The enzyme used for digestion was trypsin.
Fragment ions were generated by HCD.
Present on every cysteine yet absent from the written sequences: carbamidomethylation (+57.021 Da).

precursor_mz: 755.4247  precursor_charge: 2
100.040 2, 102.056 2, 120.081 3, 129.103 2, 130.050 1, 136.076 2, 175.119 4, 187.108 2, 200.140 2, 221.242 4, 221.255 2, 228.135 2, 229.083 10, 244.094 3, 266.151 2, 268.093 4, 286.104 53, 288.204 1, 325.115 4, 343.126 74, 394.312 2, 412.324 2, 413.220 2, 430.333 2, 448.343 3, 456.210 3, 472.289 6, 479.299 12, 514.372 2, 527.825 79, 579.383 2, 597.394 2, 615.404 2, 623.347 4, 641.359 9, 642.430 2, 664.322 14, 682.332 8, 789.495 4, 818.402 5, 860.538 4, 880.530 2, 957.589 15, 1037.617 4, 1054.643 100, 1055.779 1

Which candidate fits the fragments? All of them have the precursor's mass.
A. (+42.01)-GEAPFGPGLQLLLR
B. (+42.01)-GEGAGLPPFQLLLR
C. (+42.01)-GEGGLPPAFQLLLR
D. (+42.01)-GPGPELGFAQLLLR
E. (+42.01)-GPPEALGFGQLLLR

(+42.01)-GEGGLPPAFQLLLR (C).

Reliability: 0.99
Fragment matches: 100.040 = b1 | 102.056 = imm(E) | 120.081 = imm(F) | 175.119 = y1 | 228.135 = int GGL | 229.083 = b2 | 244.094 = int EGG | 266.151 = int PPA | 268.093 = b3-H2O | 286.104 = b3 | 288.204 = y2 | 325.115 = b4-H2O | 343.126 = b4 | 413.220 = int PPAF | 456.210 = b5 | 479.299 = y8²⁺ | 514.372 = y4 | 527.825 = y9²⁺ | 642.430 = y5 | 789.495 = y6 | 860.538 = y7 | 957.589 = y8 | 1037.617 = y9-NH3 | 1054.643 = y9